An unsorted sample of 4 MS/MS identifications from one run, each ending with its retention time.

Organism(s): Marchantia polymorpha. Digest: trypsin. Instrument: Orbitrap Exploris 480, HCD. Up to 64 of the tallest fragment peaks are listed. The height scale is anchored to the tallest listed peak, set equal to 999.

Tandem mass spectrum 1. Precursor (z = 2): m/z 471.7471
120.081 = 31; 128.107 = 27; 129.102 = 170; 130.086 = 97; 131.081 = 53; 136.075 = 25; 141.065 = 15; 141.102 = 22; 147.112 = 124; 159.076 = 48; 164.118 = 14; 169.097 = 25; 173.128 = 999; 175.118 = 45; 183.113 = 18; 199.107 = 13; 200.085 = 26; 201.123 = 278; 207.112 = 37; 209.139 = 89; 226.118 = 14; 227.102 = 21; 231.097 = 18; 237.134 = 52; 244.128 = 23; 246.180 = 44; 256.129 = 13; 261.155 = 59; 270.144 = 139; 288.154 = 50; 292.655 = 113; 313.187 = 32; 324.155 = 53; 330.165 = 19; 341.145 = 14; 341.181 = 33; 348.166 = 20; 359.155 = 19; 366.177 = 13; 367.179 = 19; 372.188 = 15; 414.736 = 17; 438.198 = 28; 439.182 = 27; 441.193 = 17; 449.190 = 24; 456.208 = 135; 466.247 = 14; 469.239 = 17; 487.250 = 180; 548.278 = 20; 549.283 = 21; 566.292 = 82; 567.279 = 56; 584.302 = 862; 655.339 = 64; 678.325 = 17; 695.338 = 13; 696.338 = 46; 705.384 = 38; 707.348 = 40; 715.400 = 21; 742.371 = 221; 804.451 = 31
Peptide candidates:
  SLSAPPENK [0.99]
Fragment annotation: {"y1-H2O": 129.102, "y1-NH3": 130.086, "int. SA-CO": 131.081, "int. SA-H2O": 141.065, "int. AP-CO": 141.102, "y1": 147.112, "int. SA": 159.076, "int. AP": 169.097, "a2": 173.128, "b2-H2O": 183.113, "int. PE-CO": 199.107, "b2": 201.123, "int. PE": 227.102, "y4++": 244.128, "int. SAP": 256.129, "y2": 261.155, "b3-H2O": 270.144, "b3": 288.154, "y5++": 292.655, "int. PPE": 324.155, "int. PEN": 341.145, "b4-H2O": 341.181, "y3-H2O": 372.188, "int. PPEN": 438.198, "y4-H2O": 469.239, "y4": 487.250, "y5-H2O": 566.292, "y5-NH3": 567.279, "y5": 584.302, "y6": 655.339, "y7": 742.371}
RT (min): 25.5

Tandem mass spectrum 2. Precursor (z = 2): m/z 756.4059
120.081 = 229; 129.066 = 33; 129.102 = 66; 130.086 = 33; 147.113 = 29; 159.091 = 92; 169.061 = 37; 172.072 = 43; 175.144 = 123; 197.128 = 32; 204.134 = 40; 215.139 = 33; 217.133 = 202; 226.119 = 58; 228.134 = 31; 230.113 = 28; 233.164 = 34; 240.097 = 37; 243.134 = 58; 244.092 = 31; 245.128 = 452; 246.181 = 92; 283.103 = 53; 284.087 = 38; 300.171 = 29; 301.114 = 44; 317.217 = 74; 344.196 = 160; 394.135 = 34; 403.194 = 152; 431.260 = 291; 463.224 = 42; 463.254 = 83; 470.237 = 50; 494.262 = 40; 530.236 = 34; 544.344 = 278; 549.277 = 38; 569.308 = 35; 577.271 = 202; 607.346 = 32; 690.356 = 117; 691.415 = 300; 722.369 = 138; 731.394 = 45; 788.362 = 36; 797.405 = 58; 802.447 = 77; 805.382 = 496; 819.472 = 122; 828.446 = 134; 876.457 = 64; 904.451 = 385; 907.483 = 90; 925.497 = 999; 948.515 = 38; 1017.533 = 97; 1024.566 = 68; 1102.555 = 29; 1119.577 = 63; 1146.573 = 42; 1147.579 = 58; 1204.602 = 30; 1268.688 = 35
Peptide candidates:
  GSVPFVPPGIEIDGK [0.98]
Fragment annotation: {"Imm-F": 120.081, "y1-H2O": 129.102, "y1-NH3": 130.086, "y1": 147.113, "y2": 204.134, "b3-H2O": 226.119, "int. VPF": 344.196, "y9++": 463.254, "b5-H2O": 470.237, "int. PPGIE": 494.262, "b6-H2O": 569.308, "int. PPGIEI": 607.346, "y7": 731.394, "y8": 828.446, "y9-H2O": 907.483, "y9": 925.497, "y10": 1024.566, "y12": 1268.688}
RT (min): 97.1

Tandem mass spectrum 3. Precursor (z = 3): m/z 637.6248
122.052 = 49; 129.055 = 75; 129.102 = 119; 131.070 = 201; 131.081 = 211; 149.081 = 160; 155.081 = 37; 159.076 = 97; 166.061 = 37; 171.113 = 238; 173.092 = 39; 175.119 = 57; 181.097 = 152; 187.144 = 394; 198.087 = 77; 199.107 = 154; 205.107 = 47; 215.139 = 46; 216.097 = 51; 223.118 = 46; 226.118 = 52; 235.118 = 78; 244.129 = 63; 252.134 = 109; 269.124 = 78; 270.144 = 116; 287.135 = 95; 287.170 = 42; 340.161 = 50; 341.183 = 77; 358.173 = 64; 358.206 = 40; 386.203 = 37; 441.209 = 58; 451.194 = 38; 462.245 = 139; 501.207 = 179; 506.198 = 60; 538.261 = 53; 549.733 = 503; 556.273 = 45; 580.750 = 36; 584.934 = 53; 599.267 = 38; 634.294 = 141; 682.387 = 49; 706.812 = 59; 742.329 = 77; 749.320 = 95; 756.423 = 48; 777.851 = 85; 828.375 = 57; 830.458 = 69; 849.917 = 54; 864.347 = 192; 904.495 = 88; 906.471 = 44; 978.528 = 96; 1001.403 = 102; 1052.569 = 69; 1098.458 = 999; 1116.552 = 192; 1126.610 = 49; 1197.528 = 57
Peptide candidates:
  SAPTAAGSAVPHDDGDTWR [0.99]
Fragment annotation: {"a2": 131.081, "int. TA-H2O": 155.081, "b2": 159.076, "int. AV": 171.113, "int. TA": 173.092, "y1": 175.119, "int. PT-H2O": 181.097, "int. AGS-H2O": 198.087, "int. PT": 199.107, "int. AGS": 216.097, "int. TAA-H2O": 226.118, "int. PH": 235.118, "int. TAA": 244.129, "int. APT-H2O": 252.134, "int. APT": 270.144, "int. AAGS": 287.135, "int. APTA": 341.183, "y3": 462.245, "y8++": 501.207, "b7-H2O": 538.261, "y9++": 549.733, "b7": 556.273, "y17+++": 584.934, "y10++": 599.267, "y5": 634.294, "y13++": 706.812, "y14++": 742.329, "y6": 749.320, "y15++": 777.851, "y16++": 828.375, "y7": 864.347, "y8": 1001.403, "y9": 1098.458, "y10": 1197.528}
RT (min): 51.6

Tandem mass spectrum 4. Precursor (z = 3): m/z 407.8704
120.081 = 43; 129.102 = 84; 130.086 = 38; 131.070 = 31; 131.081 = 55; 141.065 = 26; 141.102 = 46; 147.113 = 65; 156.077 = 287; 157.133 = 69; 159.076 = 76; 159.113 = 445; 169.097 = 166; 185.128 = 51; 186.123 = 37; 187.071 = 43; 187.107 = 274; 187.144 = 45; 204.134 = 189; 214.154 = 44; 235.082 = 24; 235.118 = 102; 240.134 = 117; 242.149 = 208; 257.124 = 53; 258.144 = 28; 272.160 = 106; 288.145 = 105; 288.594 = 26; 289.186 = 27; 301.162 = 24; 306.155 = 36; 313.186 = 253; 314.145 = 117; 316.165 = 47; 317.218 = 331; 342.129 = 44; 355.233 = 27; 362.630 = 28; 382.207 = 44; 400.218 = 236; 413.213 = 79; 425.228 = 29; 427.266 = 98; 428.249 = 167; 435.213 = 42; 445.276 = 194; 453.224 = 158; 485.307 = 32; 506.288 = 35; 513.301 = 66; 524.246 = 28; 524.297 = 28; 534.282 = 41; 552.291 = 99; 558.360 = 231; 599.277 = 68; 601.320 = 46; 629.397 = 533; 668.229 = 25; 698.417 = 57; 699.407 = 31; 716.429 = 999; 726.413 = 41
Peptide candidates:
  HPAFVAGEVGTH [0.99]
Fragment annotation: {"Imm-F": 120.081, "y1": 156.077, "b2": 235.118, "y2": 257.124, "b3-H2O": 288.145, "b3": 306.155, "y3": 314.145, "y4": 413.213, "a4": 425.228, "b4-H2O": 435.213, "b4": 453.224, "y5-H2O": 524.246, "a5": 524.297, "b5-H2O": 534.282, "b5": 552.291, "y6": 599.277}
RT (min): 42.2